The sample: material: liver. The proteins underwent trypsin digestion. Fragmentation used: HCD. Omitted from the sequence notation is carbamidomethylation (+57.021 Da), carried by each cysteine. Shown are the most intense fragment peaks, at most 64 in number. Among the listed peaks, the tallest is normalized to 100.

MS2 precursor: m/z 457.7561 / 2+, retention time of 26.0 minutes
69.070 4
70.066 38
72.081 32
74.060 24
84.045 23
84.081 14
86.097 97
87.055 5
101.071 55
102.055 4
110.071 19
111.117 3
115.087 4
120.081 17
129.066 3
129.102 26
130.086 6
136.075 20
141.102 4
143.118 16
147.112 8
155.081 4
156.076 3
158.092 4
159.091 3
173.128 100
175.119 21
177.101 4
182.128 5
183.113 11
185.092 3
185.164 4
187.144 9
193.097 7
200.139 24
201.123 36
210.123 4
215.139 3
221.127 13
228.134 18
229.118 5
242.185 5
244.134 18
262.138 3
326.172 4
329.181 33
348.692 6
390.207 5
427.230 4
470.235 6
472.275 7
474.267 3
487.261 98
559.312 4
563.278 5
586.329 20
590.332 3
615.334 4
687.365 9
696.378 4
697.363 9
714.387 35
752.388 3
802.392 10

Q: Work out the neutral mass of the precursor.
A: With 1.00728 as the proton mass, (m/z − 1.00728) × 2 = 913.498 Da.

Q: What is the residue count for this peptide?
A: It contains 9 residues.

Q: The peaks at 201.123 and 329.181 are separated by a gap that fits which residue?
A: A gap of 128.058 fits glutamine (Q), residue mass 128.059.

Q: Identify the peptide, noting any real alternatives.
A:
1. TVQVPGTGR (confident)

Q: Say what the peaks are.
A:
imm P	70.066
imm V	72.081
a1	74.060
imm Q-NH3	84.045
imm Q	101.071
PG internal	155.081
y1-NH3	158.092
a2	173.128
y1	175.119
b2-H2O	183.113
VQ-CO internal	200.139
b2	201.123
VQ internal	228.134
y5++	244.134
b3	329.181
y7-H2O++	348.692
y4	390.207
y5-NH3	470.235
y5	487.261
y6	586.329
y7-H2O	696.378
y7-NH3	697.363
y7	714.387

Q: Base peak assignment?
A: Peak at m/z 173.128, assigned a2: the first 2 residues (TV), charge 1+, minus CO.